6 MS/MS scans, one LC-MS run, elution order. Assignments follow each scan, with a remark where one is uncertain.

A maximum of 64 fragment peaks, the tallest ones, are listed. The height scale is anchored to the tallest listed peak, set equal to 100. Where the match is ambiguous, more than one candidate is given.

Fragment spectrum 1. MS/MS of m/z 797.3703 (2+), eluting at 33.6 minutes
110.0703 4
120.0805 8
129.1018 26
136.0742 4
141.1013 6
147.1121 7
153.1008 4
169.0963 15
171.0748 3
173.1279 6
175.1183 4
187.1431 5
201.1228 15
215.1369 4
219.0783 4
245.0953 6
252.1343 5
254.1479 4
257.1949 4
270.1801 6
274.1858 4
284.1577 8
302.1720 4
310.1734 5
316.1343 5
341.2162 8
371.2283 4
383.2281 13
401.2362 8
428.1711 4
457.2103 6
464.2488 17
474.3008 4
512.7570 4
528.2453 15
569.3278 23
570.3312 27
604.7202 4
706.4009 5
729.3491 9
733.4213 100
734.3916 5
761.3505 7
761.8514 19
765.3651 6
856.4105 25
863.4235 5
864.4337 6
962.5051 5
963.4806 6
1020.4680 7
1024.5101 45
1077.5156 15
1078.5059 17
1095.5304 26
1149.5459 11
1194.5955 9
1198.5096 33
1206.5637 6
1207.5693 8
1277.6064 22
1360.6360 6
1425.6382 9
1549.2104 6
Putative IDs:
- APM(+15.99)AEDVEMEQAKK at M+1 [0.90]
PTMs: oxidation on M3
Calculated mass: 1591.7222 Da
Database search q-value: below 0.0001
Marked peaks: y1-18 129.1018, a2 141.1013, y1 147.1121, b2 169.0963, b3-64 252.1343, y2-18 257.1949, b3 316.1343, y4 474.3008, y13-64^2 729.3491, y6 734.3916, y13^2 761.3505, y13^2 isotope 761.8514, y7 863.4235, y7 isotope 864.4337, y8 962.5051, y9 1077.5156, y10 1206.5637, y10 isotope 1207.5693, y11 1277.6064, y12-64 1360.6360

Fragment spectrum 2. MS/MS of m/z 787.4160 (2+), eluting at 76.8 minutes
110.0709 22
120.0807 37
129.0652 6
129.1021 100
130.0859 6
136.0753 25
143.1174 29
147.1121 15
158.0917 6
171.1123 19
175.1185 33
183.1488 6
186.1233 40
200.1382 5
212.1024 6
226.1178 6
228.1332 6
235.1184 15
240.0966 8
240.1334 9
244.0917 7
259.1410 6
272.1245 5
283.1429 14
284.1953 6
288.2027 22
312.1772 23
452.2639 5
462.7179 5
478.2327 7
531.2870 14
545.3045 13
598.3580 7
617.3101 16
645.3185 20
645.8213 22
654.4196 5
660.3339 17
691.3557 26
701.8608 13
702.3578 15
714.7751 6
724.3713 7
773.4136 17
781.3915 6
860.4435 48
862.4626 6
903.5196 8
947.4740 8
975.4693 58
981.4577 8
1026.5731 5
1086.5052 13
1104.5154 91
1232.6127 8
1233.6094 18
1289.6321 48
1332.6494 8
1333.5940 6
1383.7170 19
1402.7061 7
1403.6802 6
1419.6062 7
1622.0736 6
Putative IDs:
- GLLGKEDSLENEIR at M+1 [0.99]
PTMs: none
Calculated mass: 1571.8155 Da
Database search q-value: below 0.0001
Marked peaks: a2 143.1174, y1-17 158.0917, b2 171.1123, y1 175.1185, internal-GK 186.1233, internal-EN 244.0917, b3 284.1953, y2 288.2027, y4 531.2870, b6 598.3580, y11^2 645.3185, y11^2 isotope 645.8213, y5 660.3339, y12^2 701.8608, y12^2 isotope 702.3578, y6 773.4136, y7 860.4435, y8 975.4693, y9-18 1086.5052, y9 1104.5154, y10 1232.6127, y10 isotope 1233.6094, y11 1289.6321, y12 1402.7061

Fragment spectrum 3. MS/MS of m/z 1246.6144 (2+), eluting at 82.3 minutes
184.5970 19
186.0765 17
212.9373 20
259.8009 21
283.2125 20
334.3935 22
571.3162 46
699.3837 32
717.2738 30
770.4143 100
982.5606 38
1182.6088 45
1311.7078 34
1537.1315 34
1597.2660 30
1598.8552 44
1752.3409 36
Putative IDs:
- LSSSETSDSSTVAEQLVAQHSSIK at M+1 [0.55]
Marked peaks: y5 571.3162, y6 699.3837, y7 770.4143, y9 982.5606

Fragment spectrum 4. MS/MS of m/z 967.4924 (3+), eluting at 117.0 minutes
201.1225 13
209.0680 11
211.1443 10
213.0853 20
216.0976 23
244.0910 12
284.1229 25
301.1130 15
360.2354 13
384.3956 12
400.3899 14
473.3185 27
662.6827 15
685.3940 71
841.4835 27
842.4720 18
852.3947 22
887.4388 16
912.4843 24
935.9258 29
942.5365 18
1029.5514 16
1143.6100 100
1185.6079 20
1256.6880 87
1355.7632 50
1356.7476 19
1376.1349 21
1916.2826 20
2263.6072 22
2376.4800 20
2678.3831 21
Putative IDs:
- EATGQDFVDNPDAALVINSTGVPDIGKR at M+1 [0.85]
PTMs: none
Calculated mass: 2898.4359 Da
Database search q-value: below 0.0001
Marked peaks: internal-PD 213.0853, internal-QD-28 216.0976, internal-QD 244.0910, b3-18 284.1229, internal-GQD 301.1130, y3 360.2354, y4 473.3185, y6 685.3940, y8 841.4835, y9 942.5365, y11 1143.6100, y12 1256.6880, y13 1355.7632

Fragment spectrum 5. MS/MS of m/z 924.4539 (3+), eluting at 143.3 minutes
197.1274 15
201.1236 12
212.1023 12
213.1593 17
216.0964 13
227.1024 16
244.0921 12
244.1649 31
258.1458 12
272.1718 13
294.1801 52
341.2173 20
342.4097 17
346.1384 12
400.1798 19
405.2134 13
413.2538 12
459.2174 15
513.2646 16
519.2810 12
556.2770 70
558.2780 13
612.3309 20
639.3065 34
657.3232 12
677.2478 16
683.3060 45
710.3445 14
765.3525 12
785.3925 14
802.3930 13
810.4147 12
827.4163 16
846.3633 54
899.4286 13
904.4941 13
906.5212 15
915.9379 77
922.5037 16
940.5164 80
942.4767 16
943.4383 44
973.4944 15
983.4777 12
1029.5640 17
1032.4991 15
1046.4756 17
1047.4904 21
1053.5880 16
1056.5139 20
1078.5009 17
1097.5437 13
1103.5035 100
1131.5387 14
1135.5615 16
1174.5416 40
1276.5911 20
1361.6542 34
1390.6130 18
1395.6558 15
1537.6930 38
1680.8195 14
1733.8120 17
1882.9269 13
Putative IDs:
- VLQSPSSQLPPVFDTAGSLYMEEFK at M+1 [0.90]
PTMs: none
Calculated mass: 2769.3571 Da
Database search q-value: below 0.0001
Marked peaks: internal-PV 197.1274, internal-SL 201.1236, b2 213.1593, internal-QS 216.0964, internal-GSL 258.1458, y2 294.1801, b3 341.2173, internal-QSPS 400.1798, y3-18 405.2134, internal-PSSQL 513.2646, internal-PPVFD 556.2770, b6 612.3309, internal-PPVFDT 657.3232, y5 683.3060, b8-17 810.4147, b8 827.4163, y6 846.3633, y16^2 915.9379, b9-18 922.5037, b9 940.5164, y8 1046.4756, y9 1103.5035, y10 1174.5416, y12 1390.6130, y13 1537.6930, y15 1733.8120

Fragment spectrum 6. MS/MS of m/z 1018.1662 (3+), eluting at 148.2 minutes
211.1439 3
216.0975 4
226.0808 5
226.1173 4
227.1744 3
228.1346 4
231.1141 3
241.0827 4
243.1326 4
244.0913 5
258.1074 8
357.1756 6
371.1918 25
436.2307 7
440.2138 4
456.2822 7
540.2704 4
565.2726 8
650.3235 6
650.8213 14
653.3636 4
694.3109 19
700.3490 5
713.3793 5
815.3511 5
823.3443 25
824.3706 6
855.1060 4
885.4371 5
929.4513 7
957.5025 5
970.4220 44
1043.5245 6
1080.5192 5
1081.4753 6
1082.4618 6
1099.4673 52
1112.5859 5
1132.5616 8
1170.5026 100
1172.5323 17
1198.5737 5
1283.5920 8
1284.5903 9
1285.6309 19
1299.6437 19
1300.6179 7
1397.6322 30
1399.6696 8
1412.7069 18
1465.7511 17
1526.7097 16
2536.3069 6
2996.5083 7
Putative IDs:
- LAADISELENKDLLENIAEFEEENFR at M+1 [0.99]
PTMs: none
Calculated mass: 3050.4720 Da
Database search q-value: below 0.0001
Marked peaks: internal-EN-28 216.0975, internal-EN-18 226.0808, internal-LL 227.1744, internal-NI 228.1346, internal-EL 243.1326, internal-EN 244.0913, internal-AAD 258.1074, internal-LEN 357.1756, b4 371.1918, y3 436.2307, y4 565.2726, b12^2 650.3235, b12^2 isotope 650.8213, y5 694.3109, b7 700.3490, y6 823.3443, y7 970.4220, y8 1099.4673, y9 1170.5026, y10 1283.5920, y21^2 1284.5903, b12 1299.6437, y11 1397.6322, b13 1412.7069

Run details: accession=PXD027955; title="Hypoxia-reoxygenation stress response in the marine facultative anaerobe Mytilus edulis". Sample from Mytilus edulis. Digestion of the proteins employed trypsin. The experiment used Q Exactive as its mass spectrometer.